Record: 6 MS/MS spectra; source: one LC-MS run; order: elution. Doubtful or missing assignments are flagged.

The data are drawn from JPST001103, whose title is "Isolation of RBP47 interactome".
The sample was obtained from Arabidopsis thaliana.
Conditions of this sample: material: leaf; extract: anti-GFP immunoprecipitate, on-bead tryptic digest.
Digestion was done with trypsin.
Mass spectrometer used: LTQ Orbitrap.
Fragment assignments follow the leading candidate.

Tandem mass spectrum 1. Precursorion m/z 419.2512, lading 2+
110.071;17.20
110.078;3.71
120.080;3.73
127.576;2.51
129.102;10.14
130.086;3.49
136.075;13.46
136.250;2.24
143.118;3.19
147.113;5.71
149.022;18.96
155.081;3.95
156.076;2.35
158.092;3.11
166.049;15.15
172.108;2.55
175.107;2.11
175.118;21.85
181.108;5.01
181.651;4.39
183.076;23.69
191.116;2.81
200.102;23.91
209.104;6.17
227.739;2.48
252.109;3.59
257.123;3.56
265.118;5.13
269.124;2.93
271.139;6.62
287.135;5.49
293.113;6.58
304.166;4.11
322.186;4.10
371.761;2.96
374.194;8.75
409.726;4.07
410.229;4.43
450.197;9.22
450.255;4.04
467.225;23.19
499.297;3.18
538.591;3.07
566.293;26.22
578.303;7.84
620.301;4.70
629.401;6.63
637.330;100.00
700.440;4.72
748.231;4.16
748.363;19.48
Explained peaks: y_1 = 147.11 | y_5 = 629.40 | y_6 = 700.44 | b_2 = 209.10 | b_3 = 322.19 | b_4 = 450.26 | b_5 = 578.30 | y_1-H2O = 129.10 | y_1-NH3 = 130.09 | y_4-NH3 = 499.30 | a_2 = 181.11 | Imm-H = 110.07
Top hit: HAIQQLK
Match confidence: 90%
Precursor neutral mass: 836.488 Da; Stretches of unproven order: none

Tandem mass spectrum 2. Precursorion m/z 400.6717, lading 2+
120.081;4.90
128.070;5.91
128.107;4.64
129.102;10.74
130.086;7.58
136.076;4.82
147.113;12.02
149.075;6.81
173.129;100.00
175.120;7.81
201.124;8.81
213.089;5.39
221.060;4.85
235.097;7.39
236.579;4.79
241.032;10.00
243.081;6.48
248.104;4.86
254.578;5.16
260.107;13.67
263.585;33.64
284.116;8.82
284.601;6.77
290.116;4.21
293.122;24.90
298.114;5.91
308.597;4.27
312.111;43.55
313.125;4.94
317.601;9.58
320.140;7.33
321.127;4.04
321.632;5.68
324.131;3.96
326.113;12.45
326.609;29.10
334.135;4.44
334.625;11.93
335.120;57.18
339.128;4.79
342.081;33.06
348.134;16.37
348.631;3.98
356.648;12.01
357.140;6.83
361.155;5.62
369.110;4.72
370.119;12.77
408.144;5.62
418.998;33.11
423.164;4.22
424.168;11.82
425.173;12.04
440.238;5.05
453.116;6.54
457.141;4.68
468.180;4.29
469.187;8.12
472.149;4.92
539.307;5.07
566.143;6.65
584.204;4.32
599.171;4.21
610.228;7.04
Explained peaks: none made
Top hit: unassigned
Precursor neutral mass: 799.329 Da

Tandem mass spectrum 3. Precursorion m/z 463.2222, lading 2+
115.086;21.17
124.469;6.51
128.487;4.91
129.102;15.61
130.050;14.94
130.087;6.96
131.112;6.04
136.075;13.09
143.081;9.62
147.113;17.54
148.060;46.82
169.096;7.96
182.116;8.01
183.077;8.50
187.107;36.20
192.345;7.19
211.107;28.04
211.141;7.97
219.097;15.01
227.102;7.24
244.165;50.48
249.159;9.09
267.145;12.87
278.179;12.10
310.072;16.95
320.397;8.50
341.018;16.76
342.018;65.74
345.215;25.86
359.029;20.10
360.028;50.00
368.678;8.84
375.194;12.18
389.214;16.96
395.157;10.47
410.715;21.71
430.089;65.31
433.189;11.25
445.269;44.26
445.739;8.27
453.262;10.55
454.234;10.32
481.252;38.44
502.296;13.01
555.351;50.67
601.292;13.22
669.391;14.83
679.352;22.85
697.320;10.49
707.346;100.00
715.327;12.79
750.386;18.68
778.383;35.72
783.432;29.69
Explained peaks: none made
Top hit: no reliable match
Precursor neutral mass: 924.430 Da

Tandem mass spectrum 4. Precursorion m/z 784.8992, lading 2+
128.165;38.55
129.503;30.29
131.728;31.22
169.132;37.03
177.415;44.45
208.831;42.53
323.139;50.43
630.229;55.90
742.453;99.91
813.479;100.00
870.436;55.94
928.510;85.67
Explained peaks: y_6 = 742.45 | y_7 = 813.48 | y_8 = 928.51 | b_3-H2O = 323.14
Top hit: (-17.03)-QTQQTADAPEIQKK
Match confidence: 60%
Precursor neutral mass: 1567.784 Da

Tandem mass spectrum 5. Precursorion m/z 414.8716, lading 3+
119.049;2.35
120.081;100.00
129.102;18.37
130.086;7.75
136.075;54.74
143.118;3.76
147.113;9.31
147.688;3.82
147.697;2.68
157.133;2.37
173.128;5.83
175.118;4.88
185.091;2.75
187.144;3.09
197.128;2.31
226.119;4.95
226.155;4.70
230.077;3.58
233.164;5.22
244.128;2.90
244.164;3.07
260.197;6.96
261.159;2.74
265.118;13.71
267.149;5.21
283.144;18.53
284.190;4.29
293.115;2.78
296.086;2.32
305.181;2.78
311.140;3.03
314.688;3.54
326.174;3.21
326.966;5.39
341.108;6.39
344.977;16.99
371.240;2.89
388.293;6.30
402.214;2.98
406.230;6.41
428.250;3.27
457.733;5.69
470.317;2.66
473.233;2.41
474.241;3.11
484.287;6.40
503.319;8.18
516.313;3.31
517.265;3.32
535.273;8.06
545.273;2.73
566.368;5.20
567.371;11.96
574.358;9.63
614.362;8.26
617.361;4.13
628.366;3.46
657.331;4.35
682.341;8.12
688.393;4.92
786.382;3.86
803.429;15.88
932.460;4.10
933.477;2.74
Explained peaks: y_1 = 147.11 | y_3 = 305.18 | y_4 = 406.23 | y_5 = 535.27 | b_5 = 545.27 | y_1-H2O = 129.10 | y_1-NH3 = 130.09 | y_5-H2O = 517.27 | b_3-H2O = 267.15 | Imm-Y = 136.08
Top hit: GNIPYYETSAK
Match confidence: 80%
Precursor neutral mass: 1241.593 Da

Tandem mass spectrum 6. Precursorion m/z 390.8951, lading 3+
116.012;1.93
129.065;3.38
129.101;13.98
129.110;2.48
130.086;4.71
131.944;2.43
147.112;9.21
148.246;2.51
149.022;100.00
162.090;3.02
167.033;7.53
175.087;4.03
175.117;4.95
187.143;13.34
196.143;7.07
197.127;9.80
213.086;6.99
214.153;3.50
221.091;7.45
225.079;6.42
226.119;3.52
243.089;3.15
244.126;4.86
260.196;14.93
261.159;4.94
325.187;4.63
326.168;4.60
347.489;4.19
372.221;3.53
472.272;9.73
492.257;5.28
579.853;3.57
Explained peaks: none made
Top hit: unassigned
Precursor neutral mass: 1169.663 Da